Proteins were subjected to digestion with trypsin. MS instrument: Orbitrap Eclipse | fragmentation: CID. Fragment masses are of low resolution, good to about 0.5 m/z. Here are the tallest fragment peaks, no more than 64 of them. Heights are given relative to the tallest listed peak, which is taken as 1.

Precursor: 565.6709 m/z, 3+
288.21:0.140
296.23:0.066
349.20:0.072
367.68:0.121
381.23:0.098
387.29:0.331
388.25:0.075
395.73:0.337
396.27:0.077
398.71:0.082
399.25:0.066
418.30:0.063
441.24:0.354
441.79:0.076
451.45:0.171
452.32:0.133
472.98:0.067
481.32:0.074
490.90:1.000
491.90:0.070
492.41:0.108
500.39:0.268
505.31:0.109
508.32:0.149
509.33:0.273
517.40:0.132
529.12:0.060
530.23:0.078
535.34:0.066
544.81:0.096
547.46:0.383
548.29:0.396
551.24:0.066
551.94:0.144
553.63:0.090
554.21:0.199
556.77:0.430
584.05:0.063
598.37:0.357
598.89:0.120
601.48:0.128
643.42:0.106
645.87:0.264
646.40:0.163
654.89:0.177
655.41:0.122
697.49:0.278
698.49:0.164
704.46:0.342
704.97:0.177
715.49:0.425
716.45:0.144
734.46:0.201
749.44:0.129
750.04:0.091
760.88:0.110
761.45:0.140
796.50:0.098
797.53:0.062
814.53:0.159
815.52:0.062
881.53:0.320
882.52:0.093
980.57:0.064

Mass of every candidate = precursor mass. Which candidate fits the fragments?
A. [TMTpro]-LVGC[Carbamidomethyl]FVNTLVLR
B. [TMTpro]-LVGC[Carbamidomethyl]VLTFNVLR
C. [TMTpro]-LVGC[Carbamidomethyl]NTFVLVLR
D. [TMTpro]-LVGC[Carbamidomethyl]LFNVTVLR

The peptide is [TMTpro]-LVGC[Carbamidomethyl]FVNTLVLR (A). A count of matched b and y ions gives 12 for A, 7 for B, 7 for C and 6 for D.

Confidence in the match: 0.99
Ion assignments:
* 490.90 = b6 2+
* 715.49 = y6
* 548.29 = b7 2+
* 598.37 = b8 2+
* 441.24 = b5 2+
* 704.46 = b10 2+
* 387.29 = y3
* 881.53 = b5
* 697.49 = y6-H2O
* 500.39 = y4
* 645.87 = b9-H2O 2+
* 734.46 = b4
* 654.89 = b9 2+
* 698.49 = y6-H2O 13C
* 814.53 = y7
* 288.21 = y2
* 517.40 = b2
* 601.48 = y5
* 760.88 = b11 2+
* 796.50 = y7-H2O
* 882.52 = b5 13C
* 388.25 = y3 13C
* 481.32 = y8 2+
* 349.20 = y6-H2O 2+
* 980.57 = b6
* 418.30 = b1
* 815.52 = y7 13C